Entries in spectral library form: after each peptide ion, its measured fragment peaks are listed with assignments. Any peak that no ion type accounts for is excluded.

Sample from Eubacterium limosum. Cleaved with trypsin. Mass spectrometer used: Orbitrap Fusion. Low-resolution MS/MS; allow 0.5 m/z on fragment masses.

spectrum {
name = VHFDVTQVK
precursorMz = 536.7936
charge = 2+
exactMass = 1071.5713
          MZ            I   Annotation
======================================
      836.45         1000           y7
      487.21          476         y8++
      837.40          447       y7 13C
      237.10          432           b2
      527.97          212 parent-H2O++
      689.39          172           y6
      220.12          141       b2-NH3
      384.15          139           b3
      690.32           73       y6 13C
      574.33           68           y5
      209.06           39           a2
      827.42           38           b7
      499.25           38           b4
      246.21           24           y2
      828.47           20       b7 13C
}
Estimated confidence: 99%